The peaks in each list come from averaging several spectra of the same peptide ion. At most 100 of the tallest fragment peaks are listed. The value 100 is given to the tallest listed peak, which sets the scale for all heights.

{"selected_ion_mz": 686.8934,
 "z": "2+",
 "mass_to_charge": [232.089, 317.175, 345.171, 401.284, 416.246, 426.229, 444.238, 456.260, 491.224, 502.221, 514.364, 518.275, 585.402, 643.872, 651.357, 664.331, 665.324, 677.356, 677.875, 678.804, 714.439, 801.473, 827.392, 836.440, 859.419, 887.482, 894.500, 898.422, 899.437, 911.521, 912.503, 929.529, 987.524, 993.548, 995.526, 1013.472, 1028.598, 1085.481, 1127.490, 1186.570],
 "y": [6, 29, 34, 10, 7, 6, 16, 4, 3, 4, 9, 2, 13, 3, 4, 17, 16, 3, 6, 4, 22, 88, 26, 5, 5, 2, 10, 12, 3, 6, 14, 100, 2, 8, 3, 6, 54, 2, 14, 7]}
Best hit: SSGLVQSEALLIR - very high, 99%
Elemental formula: C59H105N17O20
Monoisotopic mass: 1371.7722 Da
Matched intensity: 73%
Order taken from the database: S1-G3, L11-R13
Assignments: 401.28: y3; 514.36: y4; 585.40: y5; 714.44: y6; 801.47: y7; 929.53: y8; 1028.60: y9; 232.09: b3; 345.17: b4; 444.24: b5; 859.42: b9; 911.52: y8-H2O; 912.50: y8-NH3; 456.26: y8-H2O²⁺; 426.23: b5-H2O; 317.18: a4; 416.25: a5; 677.88: prec-H2O²⁺

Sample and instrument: Species sampled: Zea mays. MS/MS fragmentation: CID.